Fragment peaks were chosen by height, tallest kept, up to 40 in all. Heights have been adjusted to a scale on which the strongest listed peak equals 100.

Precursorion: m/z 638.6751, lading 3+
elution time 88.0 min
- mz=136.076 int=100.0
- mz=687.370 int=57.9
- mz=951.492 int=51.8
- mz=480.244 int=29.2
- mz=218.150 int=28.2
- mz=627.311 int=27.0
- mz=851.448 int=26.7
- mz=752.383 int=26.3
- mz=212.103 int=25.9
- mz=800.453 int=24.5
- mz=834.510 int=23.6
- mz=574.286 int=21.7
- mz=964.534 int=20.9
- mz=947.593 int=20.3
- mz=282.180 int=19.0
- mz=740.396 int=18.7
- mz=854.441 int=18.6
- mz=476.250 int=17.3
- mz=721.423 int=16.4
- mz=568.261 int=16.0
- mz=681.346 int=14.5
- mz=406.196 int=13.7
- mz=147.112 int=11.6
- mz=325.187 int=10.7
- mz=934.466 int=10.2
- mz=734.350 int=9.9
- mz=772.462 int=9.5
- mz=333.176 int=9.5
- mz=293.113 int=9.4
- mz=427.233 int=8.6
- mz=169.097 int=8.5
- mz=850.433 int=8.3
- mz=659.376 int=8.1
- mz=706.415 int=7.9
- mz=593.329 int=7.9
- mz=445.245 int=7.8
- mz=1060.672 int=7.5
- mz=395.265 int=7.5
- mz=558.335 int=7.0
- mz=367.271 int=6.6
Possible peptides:
- LPAIYEIYPNLFFDAK | 99%
Formula: C95H136N18O24
Calculated monoisotopic mass: 1912.9975 Da
Mass error: +3.1 ppm
Bonds covered: 12 of 15
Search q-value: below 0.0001
Peak annotations: imm. Y (136.076) | y1+ (147.112) | internal-PA (169.097) | internal-PN (212.103) | y2+ (218.150) | b3+ (282.180) | internal-YE (293.113) | internal-PNL (325.187) | y3+ (333.176) | a4+ (367.271) | b4+ (395.265) | internal-IYE (406.196) | internal-PAIY (445.245) | y8++ (476.250) | y4+ (480.244) | internal-PAIYE (574.286) | y5+ (627.311) | a6+ (659.376) | b6+ (687.370) | internal-PNLFFD (734.350) | y6+ (740.396) | a7+ (772.462) | b7+ (800.453) | y7+ (854.441) | y8-NH3+ (934.466) | y8+ (951.492)

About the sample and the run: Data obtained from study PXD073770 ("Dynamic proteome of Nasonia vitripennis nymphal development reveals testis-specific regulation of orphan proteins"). Organism(s): Nasonia vitripennis. Digestion: trypsin. Run on Q Exactive HF.